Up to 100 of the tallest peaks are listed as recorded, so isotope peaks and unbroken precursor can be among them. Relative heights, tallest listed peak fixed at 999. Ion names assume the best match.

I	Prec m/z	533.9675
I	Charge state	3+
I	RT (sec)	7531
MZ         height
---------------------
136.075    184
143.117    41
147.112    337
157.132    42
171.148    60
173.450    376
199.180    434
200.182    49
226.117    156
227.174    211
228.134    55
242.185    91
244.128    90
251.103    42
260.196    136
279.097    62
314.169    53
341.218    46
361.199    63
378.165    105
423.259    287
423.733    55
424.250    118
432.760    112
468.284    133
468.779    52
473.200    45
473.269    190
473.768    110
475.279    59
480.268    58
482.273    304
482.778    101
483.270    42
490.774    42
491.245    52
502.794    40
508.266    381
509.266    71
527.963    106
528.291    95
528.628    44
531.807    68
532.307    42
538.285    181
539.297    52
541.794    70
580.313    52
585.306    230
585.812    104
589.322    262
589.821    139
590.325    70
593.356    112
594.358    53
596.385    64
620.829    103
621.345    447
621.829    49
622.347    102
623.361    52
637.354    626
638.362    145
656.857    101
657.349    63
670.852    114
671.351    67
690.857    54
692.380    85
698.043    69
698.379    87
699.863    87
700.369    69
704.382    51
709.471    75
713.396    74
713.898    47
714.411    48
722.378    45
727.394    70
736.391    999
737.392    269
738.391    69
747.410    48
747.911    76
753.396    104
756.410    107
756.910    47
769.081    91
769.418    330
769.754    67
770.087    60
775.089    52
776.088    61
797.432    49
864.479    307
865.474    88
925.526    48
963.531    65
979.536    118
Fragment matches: 136.075 is imm. Y, 147.112 is y1, 242.185 is y2-H2O, 244.128 is int DK, 251.103 is int DY-CO, 260.196 is y2, 279.097 is int DY, 314.169 is int VVD, 361.199 is b3, 378.165 is int VDY, 423.259 is y3, 423.733 is b7-H2O++, 424.250 is y7-NH3++, 432.760 is y7++, 473.269 is b8-H2O++, 473.768 is b8-H2O++ isotope, 480.268 is a4, 482.273 is b8++, 482.778 is b8++ isotope, 491.245 is b4-NH3, 508.266 is b4, 509.266 is b4 isotope, 527.963 is precursor-H2O+++, 528.291 is precursor-NH3+++, 528.628 is precursor-NH3+++ isotope, 531.807 is b9++, 532.307 is b9++ isotope, 538.285 is y4, 580.313 is b10-H2O++, 589.322 is b10++, 589.821 is b10++ isotope, 590.325 is b10++ 2nd isotope, 593.356 is a5, 594.358 is a5 isotope, 621.345 is b5, 622.347 is b5 isotope, 637.354 is y5, 638.362 is y5 isotope, 670.852 is b11++, 671.351 is b11++ isotope, 713.396 is y12-H2O++, 713.898 is y12-H2O++ isotope, 727.394 is b12++, 864.479 is b7, 963.531 is b8, 979.536 is y8
Best hit: RFGFLDKVVDYLK (almost certain)
PTMs: none
Formula: C77H118N18O19
Calculated mass: 1598.8821 Da
Intensity explained: 52%
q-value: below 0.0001
Order not shown by the fragments: R1-G3

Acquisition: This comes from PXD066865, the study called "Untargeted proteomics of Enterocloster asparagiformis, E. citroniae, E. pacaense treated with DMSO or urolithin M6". The sample: material: cell lysate; treatment: vehicle (DMSO); time: 4 h. Digestion enzyme: trypsin. The measurements were made on Orbitrap Fusion.